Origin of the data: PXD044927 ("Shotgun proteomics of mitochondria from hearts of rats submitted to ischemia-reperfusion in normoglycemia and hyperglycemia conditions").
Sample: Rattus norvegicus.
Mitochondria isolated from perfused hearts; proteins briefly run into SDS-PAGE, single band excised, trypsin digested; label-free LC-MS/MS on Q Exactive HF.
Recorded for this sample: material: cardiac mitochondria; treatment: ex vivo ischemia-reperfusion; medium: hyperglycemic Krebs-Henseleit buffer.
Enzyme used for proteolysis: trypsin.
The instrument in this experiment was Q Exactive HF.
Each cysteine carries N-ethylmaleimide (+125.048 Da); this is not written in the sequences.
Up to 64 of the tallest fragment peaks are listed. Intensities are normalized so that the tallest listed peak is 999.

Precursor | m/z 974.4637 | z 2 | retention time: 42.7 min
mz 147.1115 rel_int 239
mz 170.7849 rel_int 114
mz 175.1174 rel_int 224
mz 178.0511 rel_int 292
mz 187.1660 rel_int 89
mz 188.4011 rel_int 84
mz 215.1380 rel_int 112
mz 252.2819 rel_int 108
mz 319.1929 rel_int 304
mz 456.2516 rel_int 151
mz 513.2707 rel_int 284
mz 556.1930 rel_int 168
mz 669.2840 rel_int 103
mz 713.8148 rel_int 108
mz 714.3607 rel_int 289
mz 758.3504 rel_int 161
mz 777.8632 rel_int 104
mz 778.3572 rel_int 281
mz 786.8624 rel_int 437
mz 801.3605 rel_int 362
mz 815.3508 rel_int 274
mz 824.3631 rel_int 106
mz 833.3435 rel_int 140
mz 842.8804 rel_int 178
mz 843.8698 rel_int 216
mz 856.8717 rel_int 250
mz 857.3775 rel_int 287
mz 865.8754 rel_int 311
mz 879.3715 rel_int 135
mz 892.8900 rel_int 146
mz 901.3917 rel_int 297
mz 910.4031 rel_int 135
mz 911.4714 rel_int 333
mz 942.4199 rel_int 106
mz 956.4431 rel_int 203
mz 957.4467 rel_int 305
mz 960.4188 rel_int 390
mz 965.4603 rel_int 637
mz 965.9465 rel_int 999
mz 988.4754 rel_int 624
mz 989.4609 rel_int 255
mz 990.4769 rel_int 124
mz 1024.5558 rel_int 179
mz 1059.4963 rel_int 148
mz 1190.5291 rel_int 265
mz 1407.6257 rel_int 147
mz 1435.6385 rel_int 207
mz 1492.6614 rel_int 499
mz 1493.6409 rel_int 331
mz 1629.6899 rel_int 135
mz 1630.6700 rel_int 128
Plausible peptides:
#1 FLDNRINDAMNMGHTAK (0.99)
Modifications: none | Molecular formula: C81H130N26O26S2 | Theoretical neutral mass: 1946.9091 Da | Share of listed intensity explained: 61% | Cleavages seen: 9 of 16 | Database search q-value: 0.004 | Order taken from the database: F1-D3, N4-D8, N11-M12
Fragment annotation: [(147.1115, "y1"), (319.1929, "y3"), (456.2516, "y4"), (513.2707, "y5"), (758.3504, "y7"), (960.4188, "y9"), (786.8624, "y14++"), (988.4754, "b8"), (1059.4963, "b9"), (1190.5291, "b10"), (1435.6385, "b12"), (1492.6614, "b13"), (1629.6899, "b14"), (815.3508, "b14++"), (865.8754, "b15++"), (901.3917, "b16++"), (942.4199, "y9-H2O"), (777.8632, "y14-H2O++"), (778.3572, "y14-NH3++"), (856.8717, "b15-H2O++"), (857.3775, "b15-NH3++"), (892.8900, "b16-NH3++"), (1407.6257, "a12"), (965.4603, "parent-H2O++"), (965.9465, "parent-NH3++")]